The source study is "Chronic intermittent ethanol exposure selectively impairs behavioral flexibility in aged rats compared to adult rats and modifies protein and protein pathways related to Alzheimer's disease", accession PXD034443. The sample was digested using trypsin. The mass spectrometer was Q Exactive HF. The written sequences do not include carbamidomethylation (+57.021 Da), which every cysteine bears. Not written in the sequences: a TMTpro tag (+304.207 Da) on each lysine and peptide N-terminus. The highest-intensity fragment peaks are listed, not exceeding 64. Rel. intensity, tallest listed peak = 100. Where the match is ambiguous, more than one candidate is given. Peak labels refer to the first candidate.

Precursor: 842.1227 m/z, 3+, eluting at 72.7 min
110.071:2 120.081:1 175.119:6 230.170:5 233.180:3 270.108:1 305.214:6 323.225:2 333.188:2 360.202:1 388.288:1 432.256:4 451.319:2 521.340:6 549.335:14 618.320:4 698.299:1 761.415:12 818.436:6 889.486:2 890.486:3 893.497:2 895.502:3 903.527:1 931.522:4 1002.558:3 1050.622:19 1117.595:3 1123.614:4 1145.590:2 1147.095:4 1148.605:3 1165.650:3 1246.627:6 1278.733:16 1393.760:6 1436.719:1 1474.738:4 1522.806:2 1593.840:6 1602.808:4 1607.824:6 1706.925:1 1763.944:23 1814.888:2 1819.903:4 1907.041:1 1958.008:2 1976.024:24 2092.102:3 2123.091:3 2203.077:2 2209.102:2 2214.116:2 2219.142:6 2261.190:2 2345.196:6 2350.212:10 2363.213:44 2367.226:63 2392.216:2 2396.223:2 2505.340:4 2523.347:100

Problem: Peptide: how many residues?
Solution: 18 amino acid residues.

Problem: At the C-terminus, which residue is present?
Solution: Arginine, written R.

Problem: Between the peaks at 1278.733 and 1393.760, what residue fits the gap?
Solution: Gap: 115.027 | Match: aspartate (D) | Residue mass: 115.027

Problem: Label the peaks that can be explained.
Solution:
y1 +R	175.119
y3 +SA	333.188
y4 +V	432.256
y6 +GE	618.320
y7 +K	1050.622
y8 +D	1165.650
y9 +I	1278.733
y10 +D	1393.760
y11 +E	1522.806
y12 +A	1593.840
y13 +L	1706.925
y14 +G	1763.944
y16 +PD	1976.024
y17 +F	2123.091
b2 +PF	549.335
b4 +PD	761.415
b5 +G	818.436
b6 +L	931.522
b7 +A	1002.558
b9 +ED	1246.627
b11 +ID	1474.738
b12 +K	1907.041
y16-H2O	1958.008
b16-H2O	2261.190
a2	521.340
a6	903.527
PDG internal	270.108
F immonium	120.081
whole tag	305.214

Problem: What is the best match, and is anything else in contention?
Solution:
1) PFPDGLAEDIDKGEVSAR, 99%

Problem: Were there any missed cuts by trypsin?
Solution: Cleavage did not occur after K12; the total is 1.

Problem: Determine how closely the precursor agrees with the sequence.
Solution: Calculation gives m/z 842.1228, hence an error of -0.1 ppm.

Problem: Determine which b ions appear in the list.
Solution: b2, b4, b5, b6, b7, b9, b11 and b12.